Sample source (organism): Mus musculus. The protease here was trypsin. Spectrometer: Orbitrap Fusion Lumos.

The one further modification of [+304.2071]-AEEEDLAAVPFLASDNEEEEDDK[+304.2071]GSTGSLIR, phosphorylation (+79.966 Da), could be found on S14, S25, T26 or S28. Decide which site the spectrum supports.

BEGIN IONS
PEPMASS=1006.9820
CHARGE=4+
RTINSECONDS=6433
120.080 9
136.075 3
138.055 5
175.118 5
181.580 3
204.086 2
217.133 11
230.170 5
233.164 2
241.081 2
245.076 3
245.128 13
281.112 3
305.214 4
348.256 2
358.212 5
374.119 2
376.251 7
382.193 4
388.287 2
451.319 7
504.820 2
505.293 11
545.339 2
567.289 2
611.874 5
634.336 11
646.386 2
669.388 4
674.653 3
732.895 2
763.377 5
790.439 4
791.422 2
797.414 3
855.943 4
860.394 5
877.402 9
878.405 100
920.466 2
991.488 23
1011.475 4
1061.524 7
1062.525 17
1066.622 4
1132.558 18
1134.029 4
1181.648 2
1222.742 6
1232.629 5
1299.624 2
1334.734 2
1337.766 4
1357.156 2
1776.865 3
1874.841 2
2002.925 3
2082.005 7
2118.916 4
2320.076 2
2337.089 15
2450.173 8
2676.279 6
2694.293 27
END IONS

Result: site S14, [+304.2071]-AEEEDLAAVPFLAS[+79.9663]DNEEEEDDK[+304.2071]GSTGSLIR. Agreement with y9++ at 611.874, y10++ at 669.388 and y9 at 1222.742 is found for S14 but not for S25. The site that agrees with y9++ at 611.874, y10++ at 669.388 and y9 at 1222.742 is S14 and not T26. The ion evidence from y9++ at 611.874, y10++ at 669.388 and y9 at 1222.742 matches a modified S14 and not a modification on S28.

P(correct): 99%
Matched peaks:
- imm. F, 120.08
- y1, 175.12
- PF-CO internal, 217.13
- ED internal, 245.08
- PF internal, 245.13
- tag ion, 305.21
- a1, 348.26
- y7-H2O++, 358.21
- EED internal, 374.12
- b1, 376.25
- b2, 505.29
- y5, 545.34
- y9++, 611.87
- b3, 634.34
- y6, 646.39
- y10++, 669.39
- b4, 763.38
- y8, 790.44
- y12++, 791.42
- y13++, 855.94
- b5-H2O, 860.39
- b5, 878.41
- y14++, 920.47
- b6, 991.49
- b7, 1062.53
- y18-H3PO4++, 1134.03
- y9, 1222.74
- b9, 1232.63
- y21-H3PO4++, 1299.62
- y10, 1337.77